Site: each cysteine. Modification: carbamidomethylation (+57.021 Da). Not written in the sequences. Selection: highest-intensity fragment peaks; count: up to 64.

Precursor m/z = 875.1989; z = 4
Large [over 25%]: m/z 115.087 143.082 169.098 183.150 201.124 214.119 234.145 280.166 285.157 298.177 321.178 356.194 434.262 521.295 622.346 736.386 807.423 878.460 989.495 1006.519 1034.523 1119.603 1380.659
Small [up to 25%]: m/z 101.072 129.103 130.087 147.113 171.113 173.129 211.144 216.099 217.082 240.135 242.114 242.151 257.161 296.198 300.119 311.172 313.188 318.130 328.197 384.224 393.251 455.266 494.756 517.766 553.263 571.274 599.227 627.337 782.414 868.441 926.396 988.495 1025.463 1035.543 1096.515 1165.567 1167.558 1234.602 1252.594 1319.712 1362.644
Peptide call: AAAAAVDVLHDMSQPISLTDTASLLQAANTSLSSK
Match confidence: near certain, 99%
Next best: none close
Error: -1.6 ppm | Explained intensity: 85% | Backbone bonds with an ion: 21 of 34 | Protein's organism: Neurospora crassa | Observed mass: 3496.766 Da | Residues whose order the peaks leave open: D7-D11, P15-A22, S23-L24
Ions assigned: y1 at 147.113 | y2 at 234.145 | y3 at 321.178 | y4 at 434.262 | y5 at 521.295 | y6 at 622.346 | y7 at 736.386 | y8 at 807.423 | y9 at 878.460 | y10 at 1006.519 | y11 at 1119.603 | y13 at 1319.712 | b2 at 143.082 | b3 at 214.119 | b4 at 285.157 | b5 at 356.194 | b6 at 455.266 | b11 at 1034.523 | b11^2 at 517.766 | b12 at 1165.567 | b13 at 1252.594 | b14 at 1380.659 | y1-18 at 129.103 | y1-17 at 130.087 | y10-17 at 989.495 | y10-18^2 at 494.756 | b13-18 at 1234.602 | b14-18 at 1362.644 | a2 at 115.087 | a4 at 257.161 | a5 at 328.197 | AV internal at 171.113 | IS-28 internal at 173.129 | PI-28 internal at 183.150 | IS internal at 201.124 | PI internal at 211.144 | SQ internal at 216.099 | TD internal at 217.082 | LQ internal at 242.151 | PIS-18 internal at 280.166 | PIS internal at 298.177 | TDT-18 internal at 300.119 | LQA internal at 313.188 | TDT internal at 318.130 | LQAA internal at 384.224 | PISLTD internal at 627.337 | immonium Q at 101.072

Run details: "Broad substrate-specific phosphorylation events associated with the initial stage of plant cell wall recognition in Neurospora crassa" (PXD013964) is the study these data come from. In terms of species, the sample is from Neurospora crassa. Sample details: strain: FGSC 2489; genotype: wild type; medium: Vogel's salts, pre-grown on 2% sucrose; treatment: cellobiose; dose: 0.5%; time: 2 minute. Digestion protease: trypsin. Instrument used: Q Exactive.